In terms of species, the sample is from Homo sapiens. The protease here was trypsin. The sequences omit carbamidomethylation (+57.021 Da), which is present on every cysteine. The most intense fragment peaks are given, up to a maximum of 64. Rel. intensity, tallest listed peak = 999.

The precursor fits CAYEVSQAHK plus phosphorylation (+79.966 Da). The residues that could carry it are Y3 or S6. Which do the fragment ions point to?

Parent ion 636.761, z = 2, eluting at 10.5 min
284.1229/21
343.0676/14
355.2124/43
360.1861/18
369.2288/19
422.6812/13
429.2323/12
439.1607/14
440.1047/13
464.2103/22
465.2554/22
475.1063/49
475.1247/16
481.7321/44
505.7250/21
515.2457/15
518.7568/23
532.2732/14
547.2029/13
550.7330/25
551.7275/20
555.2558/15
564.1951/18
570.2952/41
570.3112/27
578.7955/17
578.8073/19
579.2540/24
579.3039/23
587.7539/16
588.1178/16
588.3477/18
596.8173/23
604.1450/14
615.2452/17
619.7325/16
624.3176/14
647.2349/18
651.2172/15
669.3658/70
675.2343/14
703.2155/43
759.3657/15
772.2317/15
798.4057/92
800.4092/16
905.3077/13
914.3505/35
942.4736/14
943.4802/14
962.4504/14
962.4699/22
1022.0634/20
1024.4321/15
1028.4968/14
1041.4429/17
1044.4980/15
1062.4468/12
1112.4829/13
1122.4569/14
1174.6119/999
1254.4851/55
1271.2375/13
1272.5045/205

The modified residue is Y3: CAY(+79.97)EVSQAHK. Ion evidence (b3 at 475.1063, y6 at 669.3658 and y7 at 798.4057) fits Y3, not S6.

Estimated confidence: 99%
Matched peaks: {"y3": 355.21, "y4-H2O": 465.26, "b3": 475.11, "y5": 570.30, "b4": 604.15, "y6": 669.37, "b5": 703.22, "b6-H2O": 772.23, "y7": 798.41, "y8-NH3": 1024.43, "y8": 1041.44, "y9": 1112.48, "parent": 1272.50}